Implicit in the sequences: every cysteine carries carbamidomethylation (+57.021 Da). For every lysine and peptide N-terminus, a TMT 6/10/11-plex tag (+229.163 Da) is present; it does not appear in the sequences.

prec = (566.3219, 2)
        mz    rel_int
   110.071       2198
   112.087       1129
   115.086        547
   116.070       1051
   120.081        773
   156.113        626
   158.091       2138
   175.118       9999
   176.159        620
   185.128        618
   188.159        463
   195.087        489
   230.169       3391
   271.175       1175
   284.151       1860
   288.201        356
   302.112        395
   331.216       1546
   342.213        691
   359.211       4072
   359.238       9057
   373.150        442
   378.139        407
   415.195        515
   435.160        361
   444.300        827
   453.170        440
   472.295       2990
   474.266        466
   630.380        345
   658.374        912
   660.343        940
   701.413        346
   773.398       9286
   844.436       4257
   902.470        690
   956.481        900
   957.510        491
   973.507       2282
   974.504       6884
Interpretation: EIWDALR
Assignment confidence: confident, 99%
Other contenders: -
Modifications: only the fixed ones; Chemical formula: C49[13C]4H83N12[15N]O14; Precursor error: +0.5 ppm; Matched intensity: 73%; Backbone bonds with an ion: 6 of 6; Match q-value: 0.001; Protein: Ubiquitin-like domain-containing protein (NEMVEDRAFT_v1g177813, A7RH25); Location: 71-77; Species: Nematostella vectensis
Matched peaks: 175.118 [y1], 288.201 [y2], 359.238 [y3], 474.266 [y4], 660.343 [y5], 359.211 [b1], 472.295 [b2], 658.374 [b3], 773.398 [b4], 844.436 [b5], 957.510 [b6], 158.091 [y1-NH3], 271.175 [y2-NH3], 342.213 [y3-NH3], 331.216 [a1], 444.300 [a2], 630.380 [a3], 185.128 [internal-AL], 302.112 [internal-WD], 373.150 [internal-WDA], 415.195 [internal-IWD], 112.087 [immonium R-NH3], 230.169 [whole tag]

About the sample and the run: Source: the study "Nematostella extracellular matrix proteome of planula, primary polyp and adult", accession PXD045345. Organism: Nematostella vectensis. Sample details: material: decellularized mesoglea (extracellular matrix). Peptides were produced with trypsin as the protease. For these measurements the instrument was Q Exactive.